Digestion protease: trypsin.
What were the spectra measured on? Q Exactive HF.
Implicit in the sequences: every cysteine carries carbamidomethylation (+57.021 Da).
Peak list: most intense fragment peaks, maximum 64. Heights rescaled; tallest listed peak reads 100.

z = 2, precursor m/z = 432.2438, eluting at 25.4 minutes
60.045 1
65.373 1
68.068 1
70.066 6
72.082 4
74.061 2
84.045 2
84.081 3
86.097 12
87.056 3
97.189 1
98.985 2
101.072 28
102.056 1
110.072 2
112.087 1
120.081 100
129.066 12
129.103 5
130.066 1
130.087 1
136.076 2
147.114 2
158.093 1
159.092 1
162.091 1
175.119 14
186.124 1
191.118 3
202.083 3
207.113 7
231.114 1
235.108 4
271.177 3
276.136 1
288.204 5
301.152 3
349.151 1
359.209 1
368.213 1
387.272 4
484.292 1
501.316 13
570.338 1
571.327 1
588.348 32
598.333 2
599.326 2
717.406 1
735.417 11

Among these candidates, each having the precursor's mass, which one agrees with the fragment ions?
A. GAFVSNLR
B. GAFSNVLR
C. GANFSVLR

It is B, GAFSNVLR.

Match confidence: 99%
Fragment ions:
y1: 175.12
y2: 288.20
y3: 387.27
y4: 501.32
y5: 588.35
y6: 735.42
y6²⁺: 368.21
b2: 129.07
b3: 276.14
y1-NH3: 158.09
y2-NH3: 271.18
y4-NH3: 484.29
y5-H2O: 570.34
y5-NH3: 571.33
y6-H2O: 717.41
y6-H2O²⁺: 359.21
a2: 101.07
SN internal: 202.08
FS-CO internal: 207.11
FS internal: 235.11
SNV internal: 301.15
FSN internal: 349.15
immonium S: 60.05
immonium V: 72.08
immonium L/I: 86.10
immonium N: 87.06
immonium R-NH3: 112.09
immonium F: 120.08